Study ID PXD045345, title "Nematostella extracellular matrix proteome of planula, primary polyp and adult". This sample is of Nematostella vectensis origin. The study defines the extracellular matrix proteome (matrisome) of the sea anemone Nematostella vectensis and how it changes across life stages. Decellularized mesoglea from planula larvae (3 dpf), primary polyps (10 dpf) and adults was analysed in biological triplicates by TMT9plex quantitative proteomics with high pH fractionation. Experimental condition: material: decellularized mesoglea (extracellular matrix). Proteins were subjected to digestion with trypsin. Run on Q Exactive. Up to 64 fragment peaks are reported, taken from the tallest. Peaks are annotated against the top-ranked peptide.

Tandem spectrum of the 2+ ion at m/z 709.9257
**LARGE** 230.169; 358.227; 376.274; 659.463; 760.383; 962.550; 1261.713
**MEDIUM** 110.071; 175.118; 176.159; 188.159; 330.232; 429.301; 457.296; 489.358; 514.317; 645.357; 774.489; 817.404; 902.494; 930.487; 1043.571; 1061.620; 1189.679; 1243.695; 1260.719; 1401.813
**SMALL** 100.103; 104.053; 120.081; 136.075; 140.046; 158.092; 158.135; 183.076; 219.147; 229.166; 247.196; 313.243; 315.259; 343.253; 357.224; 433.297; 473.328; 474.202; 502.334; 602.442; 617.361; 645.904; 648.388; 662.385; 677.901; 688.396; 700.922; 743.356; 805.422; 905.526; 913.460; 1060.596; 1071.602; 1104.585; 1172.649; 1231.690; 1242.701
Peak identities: y1 +K[+229.1629] = 376.27, y2 +L = 489.36, y3 +L = 602.44, y4 +G = 659.46, y4++ = 330.23, y5 +D = 774.49, y6 +M = 905.53, y7 +G = 962.55, y8 +V = 1061.62, b1 +[+229.1629]-Q = 358.23, b2 +V = 457.30, b3 +G = 514.32, b4 +M = 645.36, b5 +D = 760.38, b6 +G = 817.40, b7 +L = 930.49, b8 +L = 1043.57, b5-NH3 = 743.36, b7-NH3 = 913.46, a2 = 429.30, a4 = 617.36, a7 = 902.49, parent-H2O++ = 700.92, M immonium = 104.05, cleaved tag = 230.17
Peptide matches:
  [+229.1629]-QVGMDGLLK[+229.1629] - 0.99
Molecular formula: C57[13C]8H113N13[15N]2O17S; Precursor error: -0.0 ppm; Matched intensity: 69%; Cleavages seen: 8 of 8; Protein: Trafficking protein particle complex subunit (NEMVEDRAFT_v1g234646, A7RYC9); Protein positions: 162-170; Protein's organism: Nematostella vectensis